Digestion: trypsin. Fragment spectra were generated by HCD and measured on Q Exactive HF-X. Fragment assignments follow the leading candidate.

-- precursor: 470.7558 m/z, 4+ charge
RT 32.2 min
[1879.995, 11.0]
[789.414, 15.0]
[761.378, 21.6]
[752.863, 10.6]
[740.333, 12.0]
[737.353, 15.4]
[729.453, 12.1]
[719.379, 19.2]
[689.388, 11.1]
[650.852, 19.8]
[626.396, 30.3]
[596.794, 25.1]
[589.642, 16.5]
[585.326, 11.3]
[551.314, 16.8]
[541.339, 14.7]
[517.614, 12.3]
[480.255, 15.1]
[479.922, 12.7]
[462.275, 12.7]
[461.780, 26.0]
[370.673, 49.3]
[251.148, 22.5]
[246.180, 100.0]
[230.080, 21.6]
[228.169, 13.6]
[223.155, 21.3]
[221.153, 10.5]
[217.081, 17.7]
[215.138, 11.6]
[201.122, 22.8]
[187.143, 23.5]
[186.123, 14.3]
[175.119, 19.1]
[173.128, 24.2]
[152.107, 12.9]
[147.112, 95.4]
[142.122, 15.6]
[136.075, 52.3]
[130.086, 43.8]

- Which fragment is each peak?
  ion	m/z
y1	147.112
y2	246.180
y6	789.414
y11++	650.852
y12++	719.379
y12+++	479.922
y13+++	517.614
y15+++	589.642
b2	215.138
y1-NH3	130.086
y2-H2O	228.169
a2	187.143
precursor	1879.995
int TD	217.081
int IH-CO	223.155
int IH	251.148
int HKDV	480.255
imm. Y	136.075

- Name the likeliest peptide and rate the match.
  * LTDIHGNVLQYHKDVK (99%)

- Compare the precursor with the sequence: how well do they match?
  Calc. m/z 470.7561, error -0.6 ppm.